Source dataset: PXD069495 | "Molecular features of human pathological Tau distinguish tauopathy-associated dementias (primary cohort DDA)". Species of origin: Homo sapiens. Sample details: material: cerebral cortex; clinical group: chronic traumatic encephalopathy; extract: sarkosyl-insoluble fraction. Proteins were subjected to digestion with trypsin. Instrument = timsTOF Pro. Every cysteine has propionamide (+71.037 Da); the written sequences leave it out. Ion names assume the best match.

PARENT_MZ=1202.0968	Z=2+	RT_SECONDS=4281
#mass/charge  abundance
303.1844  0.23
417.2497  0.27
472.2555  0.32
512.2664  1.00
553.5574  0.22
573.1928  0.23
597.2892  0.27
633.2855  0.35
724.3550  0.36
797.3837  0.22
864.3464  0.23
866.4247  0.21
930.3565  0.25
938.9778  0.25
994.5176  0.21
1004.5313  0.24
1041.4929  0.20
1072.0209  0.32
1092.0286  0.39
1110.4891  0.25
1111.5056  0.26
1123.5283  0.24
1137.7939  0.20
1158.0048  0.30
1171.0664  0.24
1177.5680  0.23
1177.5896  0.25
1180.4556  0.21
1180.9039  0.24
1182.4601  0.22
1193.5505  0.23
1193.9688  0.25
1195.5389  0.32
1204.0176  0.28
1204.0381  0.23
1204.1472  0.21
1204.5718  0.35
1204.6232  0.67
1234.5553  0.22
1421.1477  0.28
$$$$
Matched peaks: 1072.0209 y20(2+); 512.2664 b4; 724.3550 b6; 866.4247 b8
ID: FLHNPDAAQGFVGCALSSTIQR (60%)
Observed mass: 2402.179 Da